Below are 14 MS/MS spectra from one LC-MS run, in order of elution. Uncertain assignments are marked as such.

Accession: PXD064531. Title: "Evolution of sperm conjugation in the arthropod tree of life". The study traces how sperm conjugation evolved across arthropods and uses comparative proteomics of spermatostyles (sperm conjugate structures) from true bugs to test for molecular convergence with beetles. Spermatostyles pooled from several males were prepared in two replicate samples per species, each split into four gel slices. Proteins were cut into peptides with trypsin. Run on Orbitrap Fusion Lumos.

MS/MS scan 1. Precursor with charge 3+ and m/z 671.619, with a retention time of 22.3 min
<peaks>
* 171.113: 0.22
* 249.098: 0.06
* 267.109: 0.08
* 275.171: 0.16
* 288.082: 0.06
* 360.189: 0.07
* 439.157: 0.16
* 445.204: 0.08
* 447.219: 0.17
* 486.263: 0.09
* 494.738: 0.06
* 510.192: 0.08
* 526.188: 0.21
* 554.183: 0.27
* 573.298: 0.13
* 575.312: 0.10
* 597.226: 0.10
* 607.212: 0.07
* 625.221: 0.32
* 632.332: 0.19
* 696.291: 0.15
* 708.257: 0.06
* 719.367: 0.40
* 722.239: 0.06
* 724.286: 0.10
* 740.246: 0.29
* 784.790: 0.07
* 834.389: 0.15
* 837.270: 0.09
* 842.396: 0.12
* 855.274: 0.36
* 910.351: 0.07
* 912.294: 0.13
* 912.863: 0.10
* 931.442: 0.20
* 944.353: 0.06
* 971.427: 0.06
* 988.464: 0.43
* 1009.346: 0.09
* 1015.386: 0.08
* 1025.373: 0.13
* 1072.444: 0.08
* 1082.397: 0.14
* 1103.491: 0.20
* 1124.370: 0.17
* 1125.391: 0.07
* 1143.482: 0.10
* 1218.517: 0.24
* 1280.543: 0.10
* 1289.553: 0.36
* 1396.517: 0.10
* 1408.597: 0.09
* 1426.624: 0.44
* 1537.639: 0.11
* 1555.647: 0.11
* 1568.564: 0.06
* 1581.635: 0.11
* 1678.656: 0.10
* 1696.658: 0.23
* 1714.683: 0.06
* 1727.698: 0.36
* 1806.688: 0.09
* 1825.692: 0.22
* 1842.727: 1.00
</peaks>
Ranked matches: unassigned

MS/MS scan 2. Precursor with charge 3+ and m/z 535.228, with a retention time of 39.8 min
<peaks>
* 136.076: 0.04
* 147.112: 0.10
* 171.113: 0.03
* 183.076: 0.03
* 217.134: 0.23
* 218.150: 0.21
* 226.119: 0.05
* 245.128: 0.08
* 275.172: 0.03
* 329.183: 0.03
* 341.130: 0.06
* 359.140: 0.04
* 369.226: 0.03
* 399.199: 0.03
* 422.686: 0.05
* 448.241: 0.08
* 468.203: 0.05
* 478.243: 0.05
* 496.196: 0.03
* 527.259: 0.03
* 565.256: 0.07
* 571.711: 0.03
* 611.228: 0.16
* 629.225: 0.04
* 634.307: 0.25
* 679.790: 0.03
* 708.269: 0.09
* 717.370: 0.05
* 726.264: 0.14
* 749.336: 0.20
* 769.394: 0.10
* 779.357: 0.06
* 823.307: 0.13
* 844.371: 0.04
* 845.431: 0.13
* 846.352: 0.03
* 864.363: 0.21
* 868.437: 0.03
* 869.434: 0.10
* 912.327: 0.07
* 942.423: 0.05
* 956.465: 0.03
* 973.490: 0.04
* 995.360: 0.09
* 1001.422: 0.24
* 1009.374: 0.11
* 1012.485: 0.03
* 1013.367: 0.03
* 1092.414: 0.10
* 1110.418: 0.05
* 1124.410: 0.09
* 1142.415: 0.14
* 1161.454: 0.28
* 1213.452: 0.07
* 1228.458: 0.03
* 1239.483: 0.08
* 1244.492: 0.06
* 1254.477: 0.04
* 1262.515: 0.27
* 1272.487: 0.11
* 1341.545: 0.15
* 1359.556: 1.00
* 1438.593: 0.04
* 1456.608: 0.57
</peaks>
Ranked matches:
1. FPPTC[+57.0215]HDN[+0.9840]GETEAK	0.99
Fragment matches:
- 147.112: y1
- 218.150: y2
- 448.241: y4
- 634.307: y6
- 749.336: y7
- 864.363: y8
- 1001.422: y9
- 1161.454: y10
- 1359.556: y12
- 1456.608: y13
- 245.128: b2
- 329.183: y3-H2O
- 846.352: y8-H2O
- 1244.492: y11-H2O
- 1341.545: y12-H2O
- 1438.593: y13-H2O
- 1239.483: b11-H2O
- 217.134: a2
- 341.130: internal PTC[+57.0215]-H2O
- 359.140: internal PTC[+57.0215]
- 611.228: internal PTC[+57.0215]HD

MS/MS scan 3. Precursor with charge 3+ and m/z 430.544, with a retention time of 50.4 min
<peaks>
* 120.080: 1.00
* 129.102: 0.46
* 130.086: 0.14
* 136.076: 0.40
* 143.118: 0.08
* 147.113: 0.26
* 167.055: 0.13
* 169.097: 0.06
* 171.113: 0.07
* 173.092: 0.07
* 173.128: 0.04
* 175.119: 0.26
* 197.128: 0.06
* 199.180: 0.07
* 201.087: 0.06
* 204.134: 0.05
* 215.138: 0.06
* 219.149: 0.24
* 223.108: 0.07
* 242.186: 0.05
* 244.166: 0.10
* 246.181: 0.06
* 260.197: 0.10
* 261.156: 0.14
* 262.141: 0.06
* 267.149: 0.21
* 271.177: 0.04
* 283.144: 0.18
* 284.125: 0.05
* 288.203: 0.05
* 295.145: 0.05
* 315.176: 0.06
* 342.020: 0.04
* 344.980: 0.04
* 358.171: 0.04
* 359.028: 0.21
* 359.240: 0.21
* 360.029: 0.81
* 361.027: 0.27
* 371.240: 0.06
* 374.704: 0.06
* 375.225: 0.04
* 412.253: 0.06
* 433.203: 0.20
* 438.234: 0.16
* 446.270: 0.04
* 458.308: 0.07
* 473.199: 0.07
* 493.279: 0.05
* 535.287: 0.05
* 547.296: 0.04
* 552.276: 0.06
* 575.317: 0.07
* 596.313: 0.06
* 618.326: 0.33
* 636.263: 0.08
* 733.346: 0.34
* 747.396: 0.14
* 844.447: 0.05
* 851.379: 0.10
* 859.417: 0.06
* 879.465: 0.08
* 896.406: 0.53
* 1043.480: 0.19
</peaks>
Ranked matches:
1. VFFYDK[+57.0215]GDGGK	0.65
2. VFFYDKGD[+57.0215]GGK	0.10
Localization is not certain.
Fragment matches, taking the likeliest candidate:
- 147.113: y1
- 204.134: y2
- 261.156: y3
- 433.203: y5
- 618.326: y6
- 733.346: y7
- 896.406: y8
- 1043.480: y9
- 129.102: y1-H2O
- 130.086: y1-NH3
- 358.171: y4-H2O
- 219.149: a2
- 267.149: internal FF-CO
- 295.145: internal FF
- 473.199: internal DK[+57.0215]GD
- 120.080: immonium F
- 136.076: immonium Y

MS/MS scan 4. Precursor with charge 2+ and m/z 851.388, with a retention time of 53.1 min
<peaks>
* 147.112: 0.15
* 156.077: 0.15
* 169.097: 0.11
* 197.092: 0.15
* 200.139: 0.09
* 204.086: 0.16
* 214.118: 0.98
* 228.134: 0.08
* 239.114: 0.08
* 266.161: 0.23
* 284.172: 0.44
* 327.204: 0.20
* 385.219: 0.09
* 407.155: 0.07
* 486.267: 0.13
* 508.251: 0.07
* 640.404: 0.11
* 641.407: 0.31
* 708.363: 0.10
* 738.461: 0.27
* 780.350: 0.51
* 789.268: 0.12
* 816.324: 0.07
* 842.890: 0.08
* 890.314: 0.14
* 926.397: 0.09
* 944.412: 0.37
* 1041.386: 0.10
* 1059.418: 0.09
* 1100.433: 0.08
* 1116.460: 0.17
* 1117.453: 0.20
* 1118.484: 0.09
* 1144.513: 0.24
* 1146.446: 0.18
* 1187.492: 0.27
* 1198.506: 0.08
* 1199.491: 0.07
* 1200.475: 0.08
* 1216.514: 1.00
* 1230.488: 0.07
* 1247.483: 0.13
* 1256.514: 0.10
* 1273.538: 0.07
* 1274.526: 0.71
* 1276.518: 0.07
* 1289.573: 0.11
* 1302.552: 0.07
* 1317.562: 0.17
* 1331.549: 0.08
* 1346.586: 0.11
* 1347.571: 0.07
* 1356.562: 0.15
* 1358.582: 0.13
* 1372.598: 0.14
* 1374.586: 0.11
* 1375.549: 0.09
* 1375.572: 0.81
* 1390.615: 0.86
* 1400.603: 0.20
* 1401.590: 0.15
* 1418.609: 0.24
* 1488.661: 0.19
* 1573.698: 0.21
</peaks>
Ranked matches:
1. VNLTSAGDFSSDTTHK and a sodium ion in place of a proton (+21.982 Da), position not fixed by the fragments	0.90
Fragment matches:
- 147.112: y1
- 284.172: y2
- 385.219: y3
- 486.267: y4
- 1116.460: y10
- 1187.492: y11
- 1274.526: y12
- 1375.572: y13
- 1488.661: y14
- 214.118: b2
- 327.204: b3
- 780.350: b8
- 1216.514: b12
- 1317.562: b13
- 1418.609: b14
- 266.161: y2-H2O
- 1256.514: y12-H2O
- 197.092: b2-NH3
- 1198.506: b12-H2O
- 1199.491: b12-NH3
- 1400.603: b14-H2O
- 1401.590: b14-NH3
- 1390.615: a14
- 200.139: internal NL-CO
- 228.134: internal NL
- 239.114: internal TH

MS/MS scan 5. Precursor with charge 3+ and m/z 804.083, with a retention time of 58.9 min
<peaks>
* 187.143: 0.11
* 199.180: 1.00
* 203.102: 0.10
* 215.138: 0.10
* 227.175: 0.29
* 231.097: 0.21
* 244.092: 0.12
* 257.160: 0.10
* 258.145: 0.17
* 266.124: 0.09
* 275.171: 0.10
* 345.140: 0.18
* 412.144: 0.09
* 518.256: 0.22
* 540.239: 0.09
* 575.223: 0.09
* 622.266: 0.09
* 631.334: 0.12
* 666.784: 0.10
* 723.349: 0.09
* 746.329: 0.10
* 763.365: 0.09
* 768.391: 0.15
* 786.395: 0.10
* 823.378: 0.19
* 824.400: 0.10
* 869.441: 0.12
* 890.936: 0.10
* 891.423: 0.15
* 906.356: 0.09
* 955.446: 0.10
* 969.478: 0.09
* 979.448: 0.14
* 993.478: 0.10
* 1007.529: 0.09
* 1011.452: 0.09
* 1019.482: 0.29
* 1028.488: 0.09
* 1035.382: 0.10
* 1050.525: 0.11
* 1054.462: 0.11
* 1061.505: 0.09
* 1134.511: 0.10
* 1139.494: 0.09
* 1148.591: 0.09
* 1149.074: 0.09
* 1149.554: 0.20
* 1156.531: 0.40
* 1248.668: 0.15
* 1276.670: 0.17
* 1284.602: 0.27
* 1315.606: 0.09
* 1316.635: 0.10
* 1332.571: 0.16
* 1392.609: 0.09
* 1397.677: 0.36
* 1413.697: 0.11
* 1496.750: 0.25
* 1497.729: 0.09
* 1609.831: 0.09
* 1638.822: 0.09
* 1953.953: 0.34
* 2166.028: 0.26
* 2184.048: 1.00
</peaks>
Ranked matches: none found

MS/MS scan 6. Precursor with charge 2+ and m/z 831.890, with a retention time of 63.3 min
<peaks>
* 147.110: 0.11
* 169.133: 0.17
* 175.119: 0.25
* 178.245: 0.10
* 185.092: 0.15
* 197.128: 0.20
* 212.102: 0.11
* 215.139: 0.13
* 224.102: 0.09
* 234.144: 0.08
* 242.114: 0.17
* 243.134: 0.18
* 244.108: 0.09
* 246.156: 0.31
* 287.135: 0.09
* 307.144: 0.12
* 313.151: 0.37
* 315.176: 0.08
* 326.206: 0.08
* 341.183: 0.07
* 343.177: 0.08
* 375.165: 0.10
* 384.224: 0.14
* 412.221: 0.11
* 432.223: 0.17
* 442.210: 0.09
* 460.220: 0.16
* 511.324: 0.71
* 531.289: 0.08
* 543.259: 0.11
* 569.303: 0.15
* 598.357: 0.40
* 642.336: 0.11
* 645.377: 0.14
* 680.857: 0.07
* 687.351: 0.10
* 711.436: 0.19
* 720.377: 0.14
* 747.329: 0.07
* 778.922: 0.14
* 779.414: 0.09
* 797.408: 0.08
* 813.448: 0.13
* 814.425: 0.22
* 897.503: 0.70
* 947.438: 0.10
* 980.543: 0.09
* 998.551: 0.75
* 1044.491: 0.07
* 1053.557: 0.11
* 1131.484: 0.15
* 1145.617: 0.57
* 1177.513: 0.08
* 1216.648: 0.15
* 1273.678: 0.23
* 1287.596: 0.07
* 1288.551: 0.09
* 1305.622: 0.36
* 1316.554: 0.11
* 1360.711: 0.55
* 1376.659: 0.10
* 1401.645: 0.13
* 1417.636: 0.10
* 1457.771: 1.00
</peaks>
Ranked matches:
1. TGQAPGFAYTDANISK plus a sodium ion in place of a proton (+21.982 Da), site not determined	0.30
Fragment matches:
- 234.144: y2
- 1305.622: y12
- 1376.659: y13
- 287.135: b3
- 1131.484: b11
- 1316.554: b13
- 1287.596: y12-H2O

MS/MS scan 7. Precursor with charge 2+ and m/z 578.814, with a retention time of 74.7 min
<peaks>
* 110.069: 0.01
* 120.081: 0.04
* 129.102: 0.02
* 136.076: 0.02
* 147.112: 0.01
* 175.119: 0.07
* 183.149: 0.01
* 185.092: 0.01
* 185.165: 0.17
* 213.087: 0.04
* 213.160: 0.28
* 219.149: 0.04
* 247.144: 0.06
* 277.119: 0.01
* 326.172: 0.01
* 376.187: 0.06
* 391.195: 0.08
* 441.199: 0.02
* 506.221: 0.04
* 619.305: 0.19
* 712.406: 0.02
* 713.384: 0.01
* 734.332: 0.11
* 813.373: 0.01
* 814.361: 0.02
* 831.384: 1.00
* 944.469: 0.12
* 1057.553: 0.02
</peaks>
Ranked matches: no confident match

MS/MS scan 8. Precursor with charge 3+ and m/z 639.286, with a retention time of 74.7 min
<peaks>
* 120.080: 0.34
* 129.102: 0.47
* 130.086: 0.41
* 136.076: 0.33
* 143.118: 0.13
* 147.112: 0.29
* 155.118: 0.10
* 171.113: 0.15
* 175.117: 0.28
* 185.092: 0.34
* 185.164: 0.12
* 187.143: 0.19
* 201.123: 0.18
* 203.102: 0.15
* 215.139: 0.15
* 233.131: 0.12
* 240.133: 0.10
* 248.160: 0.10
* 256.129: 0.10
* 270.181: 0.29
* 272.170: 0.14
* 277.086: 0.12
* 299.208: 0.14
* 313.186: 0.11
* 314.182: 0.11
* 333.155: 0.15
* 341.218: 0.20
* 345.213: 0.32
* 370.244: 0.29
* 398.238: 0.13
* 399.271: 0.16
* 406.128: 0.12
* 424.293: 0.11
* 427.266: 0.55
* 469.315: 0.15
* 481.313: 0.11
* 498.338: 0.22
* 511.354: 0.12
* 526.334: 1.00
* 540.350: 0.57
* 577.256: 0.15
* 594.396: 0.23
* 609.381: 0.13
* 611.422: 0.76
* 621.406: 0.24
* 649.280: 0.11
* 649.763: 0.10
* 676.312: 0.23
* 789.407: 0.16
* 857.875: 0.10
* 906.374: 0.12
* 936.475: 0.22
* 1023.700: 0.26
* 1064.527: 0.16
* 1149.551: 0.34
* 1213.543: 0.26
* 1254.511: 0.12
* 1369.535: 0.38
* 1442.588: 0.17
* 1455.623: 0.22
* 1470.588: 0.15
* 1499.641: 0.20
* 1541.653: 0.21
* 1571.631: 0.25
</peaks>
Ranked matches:
1. TTATVGSC[+57.0215]GIPPFEDPTK with a calcium ion in place of two protons (+37.947 Da) (unlocalised)	0.40
Fragment matches:
- 147.112: y1
- 248.160: y2
- 345.213: y3
- 1442.588: y13
- 1541.653: y14
- 203.102: b2
- 1571.631: b15
- 129.102: y1-H2O
- 130.086: y1-NH3
- 185.092: b2-H2O
- 256.129: b3-H2O
- 120.080: immonium F

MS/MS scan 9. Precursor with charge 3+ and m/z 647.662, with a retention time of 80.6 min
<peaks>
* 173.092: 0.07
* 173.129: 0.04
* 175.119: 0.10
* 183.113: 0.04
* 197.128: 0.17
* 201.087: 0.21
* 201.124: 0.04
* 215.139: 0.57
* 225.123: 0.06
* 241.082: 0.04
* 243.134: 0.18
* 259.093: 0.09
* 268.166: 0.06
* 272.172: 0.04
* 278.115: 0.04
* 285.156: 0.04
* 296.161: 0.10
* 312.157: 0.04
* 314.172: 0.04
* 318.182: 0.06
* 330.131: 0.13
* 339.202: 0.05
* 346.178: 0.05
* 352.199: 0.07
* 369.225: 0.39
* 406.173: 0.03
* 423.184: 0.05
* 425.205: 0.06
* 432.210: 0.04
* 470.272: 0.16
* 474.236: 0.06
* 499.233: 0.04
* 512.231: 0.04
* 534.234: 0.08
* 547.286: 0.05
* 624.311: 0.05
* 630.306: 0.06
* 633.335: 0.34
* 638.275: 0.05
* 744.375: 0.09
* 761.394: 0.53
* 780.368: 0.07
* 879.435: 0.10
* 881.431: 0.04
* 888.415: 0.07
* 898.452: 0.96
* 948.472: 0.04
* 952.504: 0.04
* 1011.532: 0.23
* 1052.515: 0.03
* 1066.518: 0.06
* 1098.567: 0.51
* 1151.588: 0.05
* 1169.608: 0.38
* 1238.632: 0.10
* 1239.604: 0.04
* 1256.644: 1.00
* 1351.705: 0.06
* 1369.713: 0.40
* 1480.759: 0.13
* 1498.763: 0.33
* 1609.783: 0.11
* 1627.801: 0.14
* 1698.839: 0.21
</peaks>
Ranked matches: unknown

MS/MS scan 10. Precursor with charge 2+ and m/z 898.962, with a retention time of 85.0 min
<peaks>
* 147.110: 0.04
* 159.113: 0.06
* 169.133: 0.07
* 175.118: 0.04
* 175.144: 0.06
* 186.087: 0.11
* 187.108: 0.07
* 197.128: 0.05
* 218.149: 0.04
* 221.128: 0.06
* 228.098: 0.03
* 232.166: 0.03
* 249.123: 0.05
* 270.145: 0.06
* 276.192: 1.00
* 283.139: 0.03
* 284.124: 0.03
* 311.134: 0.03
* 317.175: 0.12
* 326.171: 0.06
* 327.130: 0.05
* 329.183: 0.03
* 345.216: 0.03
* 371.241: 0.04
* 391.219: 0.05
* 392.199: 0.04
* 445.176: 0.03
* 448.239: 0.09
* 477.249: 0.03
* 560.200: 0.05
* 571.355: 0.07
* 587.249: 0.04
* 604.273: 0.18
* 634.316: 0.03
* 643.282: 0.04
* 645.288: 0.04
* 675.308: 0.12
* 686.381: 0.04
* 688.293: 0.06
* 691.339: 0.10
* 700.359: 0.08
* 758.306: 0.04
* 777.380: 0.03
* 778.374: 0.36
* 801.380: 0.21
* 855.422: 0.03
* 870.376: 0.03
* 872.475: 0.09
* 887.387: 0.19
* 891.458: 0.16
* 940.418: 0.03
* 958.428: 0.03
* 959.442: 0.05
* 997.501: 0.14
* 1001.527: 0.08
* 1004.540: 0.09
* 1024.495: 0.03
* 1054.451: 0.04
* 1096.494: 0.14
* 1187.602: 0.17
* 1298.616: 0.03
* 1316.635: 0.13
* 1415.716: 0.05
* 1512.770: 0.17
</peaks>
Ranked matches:
1. ANVPVEWESVDVTPVR	0.99
Termini: one end was not made by the enzyme
Fragment matches:
- 175.118: y1
- 371.241: y3
- 571.355: y5
- 686.381: y6
- 872.475: y8
- 1001.527: y9
- 1187.602: y10
- 1316.635: y11
- 1415.716: y12
- 1512.770: y13
- 186.087: b2
- 326.171: internal PVE

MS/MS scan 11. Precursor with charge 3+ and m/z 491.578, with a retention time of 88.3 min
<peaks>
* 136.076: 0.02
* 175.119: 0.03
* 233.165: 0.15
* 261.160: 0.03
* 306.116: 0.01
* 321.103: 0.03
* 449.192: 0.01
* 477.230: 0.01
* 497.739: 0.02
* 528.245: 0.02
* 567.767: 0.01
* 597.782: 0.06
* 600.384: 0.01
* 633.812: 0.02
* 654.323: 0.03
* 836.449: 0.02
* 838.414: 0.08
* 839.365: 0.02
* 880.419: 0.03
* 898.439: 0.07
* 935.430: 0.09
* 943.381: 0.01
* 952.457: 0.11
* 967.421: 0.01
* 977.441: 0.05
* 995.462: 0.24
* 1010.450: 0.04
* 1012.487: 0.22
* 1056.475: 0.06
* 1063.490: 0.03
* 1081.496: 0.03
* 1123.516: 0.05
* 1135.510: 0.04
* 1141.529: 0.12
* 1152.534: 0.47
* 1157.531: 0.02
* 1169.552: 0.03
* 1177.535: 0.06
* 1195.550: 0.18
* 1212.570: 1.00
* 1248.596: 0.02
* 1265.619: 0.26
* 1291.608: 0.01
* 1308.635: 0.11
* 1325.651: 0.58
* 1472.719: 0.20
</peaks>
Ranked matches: not identified

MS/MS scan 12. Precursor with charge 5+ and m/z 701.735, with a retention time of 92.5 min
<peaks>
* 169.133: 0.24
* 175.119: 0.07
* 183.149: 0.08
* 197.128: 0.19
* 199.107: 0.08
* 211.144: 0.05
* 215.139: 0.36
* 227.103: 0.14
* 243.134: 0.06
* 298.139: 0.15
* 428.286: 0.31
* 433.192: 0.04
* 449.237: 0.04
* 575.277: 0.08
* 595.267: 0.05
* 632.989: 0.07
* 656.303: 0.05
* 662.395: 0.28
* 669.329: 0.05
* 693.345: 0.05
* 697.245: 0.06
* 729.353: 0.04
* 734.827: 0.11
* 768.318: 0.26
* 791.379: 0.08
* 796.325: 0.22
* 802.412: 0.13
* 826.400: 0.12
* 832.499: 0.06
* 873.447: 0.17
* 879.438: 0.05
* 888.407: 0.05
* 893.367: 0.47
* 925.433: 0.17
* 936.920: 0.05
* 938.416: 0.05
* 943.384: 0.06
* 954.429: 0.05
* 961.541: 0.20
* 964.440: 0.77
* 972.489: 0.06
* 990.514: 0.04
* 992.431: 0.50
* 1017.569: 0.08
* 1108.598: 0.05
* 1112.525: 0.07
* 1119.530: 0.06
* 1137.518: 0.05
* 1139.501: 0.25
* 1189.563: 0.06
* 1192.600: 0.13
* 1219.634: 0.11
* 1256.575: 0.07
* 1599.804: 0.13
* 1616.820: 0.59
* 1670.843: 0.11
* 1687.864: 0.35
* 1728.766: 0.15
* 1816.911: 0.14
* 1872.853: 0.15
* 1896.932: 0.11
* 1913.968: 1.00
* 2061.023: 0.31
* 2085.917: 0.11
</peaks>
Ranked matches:
1. GVGAIDPSKDWSANFTQM[+15.9949]LGFDSHEFTELMR picked at isotope +2	0.40
2. GVGAIDPSKDWSAN[+0.9840]FTQM[+15.9949]LGFDSHEFTELMR picked at isotope +1	0.10
The 1 Da shift has two readings: isotope or deamidation.
Fragment matches, taking the likeliest candidate:
- 175.119: y1
- 925.433: y7
- 575.277: y9(2+)
- 734.827: y12(2+)
- 791.379: y13(2+)
- 1728.766: y14

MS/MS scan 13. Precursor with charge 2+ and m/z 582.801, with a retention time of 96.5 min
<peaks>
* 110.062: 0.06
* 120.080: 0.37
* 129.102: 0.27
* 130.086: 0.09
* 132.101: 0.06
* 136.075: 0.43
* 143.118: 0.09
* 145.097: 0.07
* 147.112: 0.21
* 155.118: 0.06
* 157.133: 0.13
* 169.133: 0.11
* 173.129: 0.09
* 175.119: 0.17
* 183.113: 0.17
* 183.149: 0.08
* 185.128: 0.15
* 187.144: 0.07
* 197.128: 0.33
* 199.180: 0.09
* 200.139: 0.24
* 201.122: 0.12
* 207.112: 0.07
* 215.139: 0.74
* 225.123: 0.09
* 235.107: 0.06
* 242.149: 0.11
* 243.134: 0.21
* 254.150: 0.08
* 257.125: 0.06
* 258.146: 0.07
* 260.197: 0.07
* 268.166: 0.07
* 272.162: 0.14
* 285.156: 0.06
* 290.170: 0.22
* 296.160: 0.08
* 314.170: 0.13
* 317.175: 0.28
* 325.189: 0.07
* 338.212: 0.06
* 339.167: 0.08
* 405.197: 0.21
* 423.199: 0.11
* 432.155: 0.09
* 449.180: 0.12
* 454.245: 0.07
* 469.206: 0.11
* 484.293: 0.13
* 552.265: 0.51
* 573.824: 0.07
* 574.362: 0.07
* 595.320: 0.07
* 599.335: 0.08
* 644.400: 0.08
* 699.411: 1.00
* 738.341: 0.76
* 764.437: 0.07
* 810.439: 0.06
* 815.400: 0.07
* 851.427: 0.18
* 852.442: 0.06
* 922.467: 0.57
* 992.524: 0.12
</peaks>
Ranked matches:
1. EIALWFDE[+14.0157]K	0.90
Fragment matches:
- 147.112: y1
- 290.170: y2
- 405.197: y3
- 552.265: y4
- 738.341: y5
- 851.427: y6
- 922.467: y7
- 243.134: b2
- 314.170: b3
- 129.102: y1-H2O
- 130.086: y1-NH3
- 272.162: y2-H2O
- 225.123: b2-H2O
- 296.160: b3-H2O
- 595.320: b5-H2O
- 215.139: a2
- 157.133: internal IA-CO
- 185.128: internal IA
- 449.180: internal WFD
- 484.293: internal IALW
- 120.080: immonium F

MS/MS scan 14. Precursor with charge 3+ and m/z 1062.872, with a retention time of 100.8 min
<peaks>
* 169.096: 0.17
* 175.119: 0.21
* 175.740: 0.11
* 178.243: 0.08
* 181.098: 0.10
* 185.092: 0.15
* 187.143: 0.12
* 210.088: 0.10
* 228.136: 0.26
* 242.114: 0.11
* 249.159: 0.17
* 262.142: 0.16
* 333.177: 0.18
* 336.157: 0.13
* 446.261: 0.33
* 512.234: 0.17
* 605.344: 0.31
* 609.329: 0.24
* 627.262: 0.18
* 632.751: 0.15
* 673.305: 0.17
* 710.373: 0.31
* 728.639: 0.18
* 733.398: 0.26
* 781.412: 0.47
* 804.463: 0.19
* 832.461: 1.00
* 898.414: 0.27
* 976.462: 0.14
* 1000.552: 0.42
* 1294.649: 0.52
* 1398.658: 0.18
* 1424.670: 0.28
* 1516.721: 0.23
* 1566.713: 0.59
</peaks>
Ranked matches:
1. INPLH[+57.0215]TVPAIDDDGYTLGGSQAIATYLADK	0.35
Fragment matches:
- 262.142: y2
- 333.177: y3
- 446.261: y4
- 609.329: y5
- 710.373: y6
- 781.412: y7
- 1294.649: y13
- 228.136: b2
- 733.398: b6
- 832.461: b7
- 1000.552: b9
- 169.096: internal PA
- 336.157: internal ATY
- 512.234: internal PAIDD
- 605.344: internal PLH[+57.0215]TV
- 627.262: internal PAIDDD